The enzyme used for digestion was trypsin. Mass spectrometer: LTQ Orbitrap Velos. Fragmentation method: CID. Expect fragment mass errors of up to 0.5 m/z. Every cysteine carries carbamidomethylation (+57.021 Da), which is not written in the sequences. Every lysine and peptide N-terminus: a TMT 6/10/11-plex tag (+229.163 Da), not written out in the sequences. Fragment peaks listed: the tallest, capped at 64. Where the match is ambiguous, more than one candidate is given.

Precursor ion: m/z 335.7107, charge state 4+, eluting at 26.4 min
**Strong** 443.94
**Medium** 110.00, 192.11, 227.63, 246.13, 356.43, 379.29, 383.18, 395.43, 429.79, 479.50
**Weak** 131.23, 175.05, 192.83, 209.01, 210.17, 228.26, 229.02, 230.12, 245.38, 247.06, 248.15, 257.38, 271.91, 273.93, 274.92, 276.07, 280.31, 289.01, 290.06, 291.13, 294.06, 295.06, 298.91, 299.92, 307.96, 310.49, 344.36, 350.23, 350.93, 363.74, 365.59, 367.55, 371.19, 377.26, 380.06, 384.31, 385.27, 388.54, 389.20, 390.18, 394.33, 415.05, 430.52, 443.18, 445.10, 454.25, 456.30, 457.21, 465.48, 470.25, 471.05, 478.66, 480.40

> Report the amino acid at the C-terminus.
R, that is, arginine.

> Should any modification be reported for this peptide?
No modification to report.

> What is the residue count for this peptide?
8 residues in total.

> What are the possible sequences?
KLGEAHAR
Chance of being right: 0.99
Alternatives: none close

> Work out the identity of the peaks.
110.00,H immonium
175.05,y1
192.11,y3^2
227.63,y4^2
246.13,y2
379.29,b3^2
383.18,y3
384.31,y3+i
443.94,b4^2
454.25,y4
479.50,b5^2